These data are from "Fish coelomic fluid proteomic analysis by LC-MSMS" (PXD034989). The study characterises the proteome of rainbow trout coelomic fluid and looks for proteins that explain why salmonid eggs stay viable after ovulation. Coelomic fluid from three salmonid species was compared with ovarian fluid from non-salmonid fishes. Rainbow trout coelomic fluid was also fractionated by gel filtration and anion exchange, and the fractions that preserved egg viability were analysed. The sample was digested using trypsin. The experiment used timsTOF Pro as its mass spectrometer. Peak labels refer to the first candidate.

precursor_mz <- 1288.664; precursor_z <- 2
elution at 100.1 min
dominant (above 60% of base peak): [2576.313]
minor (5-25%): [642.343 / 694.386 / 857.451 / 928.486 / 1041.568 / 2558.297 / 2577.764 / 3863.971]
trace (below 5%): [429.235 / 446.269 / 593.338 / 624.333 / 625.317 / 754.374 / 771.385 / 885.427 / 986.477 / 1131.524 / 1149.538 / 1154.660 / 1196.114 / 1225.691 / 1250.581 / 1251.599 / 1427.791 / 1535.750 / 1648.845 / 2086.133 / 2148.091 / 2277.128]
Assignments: 446.269 y(4) | 593.338 y(5) | 694.386 y(6) | 857.451 y(7) | 928.486 y(8) | 1041.568 y(9) | 1154.660 y(10) | 1225.691 y(11) | 1427.791 y(13) | 2148.091 y(19) | 2277.128 y(20) | 429.235 b(4) | 642.343 b(6) | 771.385 b(7) | 885.427 b(8) | 986.477 b(9) | 1149.538 b(10) | 1250.581 b(11) | 1535.750 b(14) | 1648.845 b(15) | 624.333 b(6)-H2O | 625.317 b(6)-NH3 | 1131.524 b(10)-H2O | 2576.313 precursor
Candidate: SVIENVENTYTTALLAYTFSLAR
Confidence in the match: very strong
Mods: none; Theoretical neutral mass: 2575.3170 Da; Bond coverage: 16 of 22; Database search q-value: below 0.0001; Neutral mass: 2575.313 Da; Stretches of unproven order: S1-I3, N5-V6, S20-R23